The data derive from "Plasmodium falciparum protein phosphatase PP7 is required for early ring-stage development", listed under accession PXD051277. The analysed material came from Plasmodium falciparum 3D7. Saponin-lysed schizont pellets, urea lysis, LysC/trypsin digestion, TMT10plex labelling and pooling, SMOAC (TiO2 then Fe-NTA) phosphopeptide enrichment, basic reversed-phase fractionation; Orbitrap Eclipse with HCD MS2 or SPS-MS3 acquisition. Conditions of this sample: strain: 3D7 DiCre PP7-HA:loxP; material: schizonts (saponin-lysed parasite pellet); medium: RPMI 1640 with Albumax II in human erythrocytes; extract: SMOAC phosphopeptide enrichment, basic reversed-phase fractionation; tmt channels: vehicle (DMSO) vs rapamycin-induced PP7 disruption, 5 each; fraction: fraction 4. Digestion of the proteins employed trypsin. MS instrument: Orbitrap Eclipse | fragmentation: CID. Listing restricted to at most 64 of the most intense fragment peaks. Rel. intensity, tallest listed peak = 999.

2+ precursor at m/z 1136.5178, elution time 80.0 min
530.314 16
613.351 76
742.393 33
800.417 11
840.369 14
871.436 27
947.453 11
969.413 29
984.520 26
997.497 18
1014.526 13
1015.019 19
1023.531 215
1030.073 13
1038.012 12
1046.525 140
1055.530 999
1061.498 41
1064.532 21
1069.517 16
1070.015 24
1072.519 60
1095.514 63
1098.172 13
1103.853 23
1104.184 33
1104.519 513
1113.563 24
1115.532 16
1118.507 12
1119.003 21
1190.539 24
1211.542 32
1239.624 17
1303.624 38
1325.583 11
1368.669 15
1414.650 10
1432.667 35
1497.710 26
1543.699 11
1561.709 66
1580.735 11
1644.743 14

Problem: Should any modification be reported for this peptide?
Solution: Yes, the following: a TMT 6/10/11-plex tag on the N-terminus, phosphorylation on T4, oxidation on M10, oxidation on M13 and a TMT 6/10/11-plex tag on K14.

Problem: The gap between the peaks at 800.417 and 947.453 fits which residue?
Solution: The gap amounts to 147.036; the matching residue is methionine (M) with oxidation at residue mass 147.035.

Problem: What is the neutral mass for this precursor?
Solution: Neutral mass = 2 × (m/z − 1.00728) = 2271.021 Da.

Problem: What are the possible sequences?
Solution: (+229.16)-SNVT(+79.97)EELENM(+15.99)NYM(+15.99)K(+229.16) - 98%

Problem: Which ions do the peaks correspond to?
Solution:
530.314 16 b3+
613.351 76 b4-H3PO4+
742.393 33 b5-H3PO4+
800.417 11 y4+
840.369 14 b5+
871.436 27 b6-H3PO4+
947.453 11 y5+
969.413 29 b6+
984.520 26 b7-H3PO4+
997.497 18 y6-CH4SO+
1014.526 13 n/a
1015.019 19 n/a
1023.531 215 n/a
1030.073 13 n/a
1038.012 12 n/a
1046.525 140 n/a
1055.530 999 n/a
1061.498 41 y6+
1064.532 21 n/a
1069.517 16 n/a
1070.015 24 n/a
1072.519 60 n/a
1095.514 63 n/a
1098.172 13 n/a
1103.853 23 n/a
1104.184 33 n/a
1104.519 513 precursor-CH4SO++
1113.563 24 b8-H3PO4+
1115.532 16 n/a
1118.507 12 n/a
1119.003 21 n/a
1190.539 24 y7+
1211.542 32 b8+
1239.624 17 y8-CH4SO+
1303.624 38 y8+
1325.583 11 b9+
1368.669 15 y9-CH4SO+
1414.650 10 y9-H2O+
1432.667 35 y9+
1497.710 26 y10-CH4SO+
1543.699 11 y10-H2O+
1561.709 66 y10+
1580.735 11 n/a
1644.743 14 y11-H3PO4+

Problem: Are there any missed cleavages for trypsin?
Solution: Zero.

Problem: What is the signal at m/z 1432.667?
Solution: m/z 1432.667 is y9+: the last 9 residues (ELENMNYMK), charge 1+.

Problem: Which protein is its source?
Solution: Myosin E, putative (PF3D7_0613900, C6KSY1), residues 1522 to 1535.

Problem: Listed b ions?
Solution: b3, b5, b6, b8 and b9.